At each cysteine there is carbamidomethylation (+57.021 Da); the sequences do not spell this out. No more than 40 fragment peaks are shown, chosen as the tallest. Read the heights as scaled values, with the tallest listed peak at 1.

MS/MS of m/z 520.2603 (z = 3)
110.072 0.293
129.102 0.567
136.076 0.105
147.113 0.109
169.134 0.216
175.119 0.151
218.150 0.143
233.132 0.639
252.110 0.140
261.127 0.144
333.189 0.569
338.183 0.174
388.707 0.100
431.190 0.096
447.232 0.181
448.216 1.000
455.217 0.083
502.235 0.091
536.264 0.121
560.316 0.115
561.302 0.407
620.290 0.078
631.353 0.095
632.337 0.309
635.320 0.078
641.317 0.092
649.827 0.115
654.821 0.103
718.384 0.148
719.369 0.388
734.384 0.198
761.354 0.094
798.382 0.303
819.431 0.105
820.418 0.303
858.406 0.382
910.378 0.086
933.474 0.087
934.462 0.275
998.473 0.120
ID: M[+15.9949]IINHNTSAIN[+0.9840]ASR (confidence 0.99)
Monoisotopic mass: 1557.7569 Da
Mass error: +1.4 ppm
Intensity explained: 60%
Order not fixed by the main ion series: M1-I2, I3-N4, A12-S13
Interpreted peaks: 175.119 y1 +R, 333.189 y3 +AS, 448.216 y4 +N[+0.9840], 561.302 y5 +I, 632.337 y6 +A, 719.369 y7 +S, 820.418 y8 +T, 934.462 y9 +N, 536.264 y10^2 +H, 649.827 y12^2 +IN, 261.127 b2 +M[+15.9949]I, 998.473 b9, 431.190 y4-NH3, 641.317 y12-NH3^2, 455.217 b8-H2O^2, 233.132 a2, 252.110 internal-NH, 110.072 imm(H)

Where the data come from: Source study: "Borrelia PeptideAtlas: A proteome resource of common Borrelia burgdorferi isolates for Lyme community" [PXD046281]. The sample under study is from Borreliella burgdorferi. Conditions of this sample: run type: fraction series; strain: B31-5A4; extract: total proteome, high pH reversed-phase fractionation; fraction: fraction 5.